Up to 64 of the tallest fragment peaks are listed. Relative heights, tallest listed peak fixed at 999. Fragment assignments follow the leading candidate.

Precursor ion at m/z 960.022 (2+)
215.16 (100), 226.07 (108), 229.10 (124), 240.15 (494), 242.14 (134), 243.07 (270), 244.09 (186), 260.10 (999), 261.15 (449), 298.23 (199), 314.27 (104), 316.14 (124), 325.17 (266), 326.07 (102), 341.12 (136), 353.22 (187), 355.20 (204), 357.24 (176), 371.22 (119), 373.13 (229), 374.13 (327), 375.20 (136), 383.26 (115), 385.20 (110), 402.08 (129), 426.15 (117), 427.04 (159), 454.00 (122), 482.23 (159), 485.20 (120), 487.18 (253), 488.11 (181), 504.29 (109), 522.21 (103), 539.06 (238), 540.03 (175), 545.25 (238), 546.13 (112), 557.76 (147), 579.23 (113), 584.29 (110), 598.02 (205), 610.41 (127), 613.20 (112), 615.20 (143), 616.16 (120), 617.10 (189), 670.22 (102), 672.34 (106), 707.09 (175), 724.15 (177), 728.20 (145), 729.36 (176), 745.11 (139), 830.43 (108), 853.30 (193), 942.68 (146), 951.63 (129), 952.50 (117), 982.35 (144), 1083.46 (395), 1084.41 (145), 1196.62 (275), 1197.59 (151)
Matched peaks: b2 = 260.10; y3 = 374.13; b2-NH3 or y2-H2O = 243.07; y4 = 487.18; b3 = 373.13; b3-H2O = 355.20; y3-NH3 = 357.24; y6 = 728.20; y5 = 615.20; b2-H2O = 242.14; y8++ = 485.20; y14++ = 830.43; b6-H2O = 670.22
ID: MQIDSIDFQILQLLNK
Confidence: 99%
Mods: none | Intensity explained: 27% | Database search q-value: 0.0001 | From protein: HTH-type transcriptional regulator LrpB (lrpB, P96653) | Neutral mass: 1918.029 Da | Order not shown by the fragments: M1-Q2, D4-F8, Q9-I10, L14-K16

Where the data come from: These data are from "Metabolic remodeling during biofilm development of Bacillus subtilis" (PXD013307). Sample source (organism): Bacillus subtilis subsp. subtilis NCIB 3610 = ATCC 6051 = DSM 10. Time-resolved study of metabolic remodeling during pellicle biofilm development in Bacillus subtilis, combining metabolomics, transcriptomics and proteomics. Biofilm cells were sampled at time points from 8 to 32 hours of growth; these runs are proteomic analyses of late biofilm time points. The peptides come from proteins digested with trypsin. The fragments were produced by HCD. The fragment scans are low resolution (about ±0.5 m/z).